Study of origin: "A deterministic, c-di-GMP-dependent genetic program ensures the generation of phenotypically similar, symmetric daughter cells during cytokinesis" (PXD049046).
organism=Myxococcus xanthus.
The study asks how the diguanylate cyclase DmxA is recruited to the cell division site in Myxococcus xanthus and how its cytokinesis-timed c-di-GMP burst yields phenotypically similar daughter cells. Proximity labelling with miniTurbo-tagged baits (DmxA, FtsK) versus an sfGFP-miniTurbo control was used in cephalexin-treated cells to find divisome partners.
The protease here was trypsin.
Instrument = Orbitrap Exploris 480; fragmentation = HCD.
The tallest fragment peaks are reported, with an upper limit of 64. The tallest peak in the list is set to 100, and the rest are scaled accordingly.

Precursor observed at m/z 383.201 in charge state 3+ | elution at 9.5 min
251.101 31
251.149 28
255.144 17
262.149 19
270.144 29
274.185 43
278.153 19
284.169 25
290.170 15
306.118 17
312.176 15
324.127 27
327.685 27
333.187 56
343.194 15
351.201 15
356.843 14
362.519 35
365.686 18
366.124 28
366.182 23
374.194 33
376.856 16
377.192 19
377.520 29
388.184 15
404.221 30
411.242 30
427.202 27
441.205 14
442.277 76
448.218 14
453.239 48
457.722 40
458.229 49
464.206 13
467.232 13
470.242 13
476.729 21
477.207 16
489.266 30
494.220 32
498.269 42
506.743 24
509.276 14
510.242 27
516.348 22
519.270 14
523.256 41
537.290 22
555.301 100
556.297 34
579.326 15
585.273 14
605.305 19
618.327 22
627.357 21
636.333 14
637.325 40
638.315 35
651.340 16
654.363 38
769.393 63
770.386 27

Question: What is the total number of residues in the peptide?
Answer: Peptide length = 10 residues.

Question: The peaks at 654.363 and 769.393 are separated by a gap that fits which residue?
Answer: They sit 115.030 apart, and that matches aspartate (D) (residue mass 115.027).

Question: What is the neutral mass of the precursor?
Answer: A neutral mass of 1146.581 Da follows from (m/z − 1.00728) × 3.

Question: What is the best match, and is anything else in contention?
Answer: KSYDVGSHVR, near certain, 99%

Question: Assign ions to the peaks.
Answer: 274.185 (y2), 411.242 (y3), 498.269 (y4), 555.301 (y5), 278.153 (y5(2+)), 654.363 (y6), 327.685 (y6(2+)), 769.393 (y7), 510.242 (y9(2+)), 494.220 (b4), 537.290 (y5-H2O), 637.325 (y6-NH3), 457.722 (y8-H2O(2+)), 351.201 (a3), 377.192 (precursor-H2O(3+)), 377.520 (precursor-NH3(3+)), 366.124 (SYD internal)

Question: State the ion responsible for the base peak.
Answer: The ion observed at m/z 555.301 is y5. It represents the last 5 residues (GSHVR), charge 1+.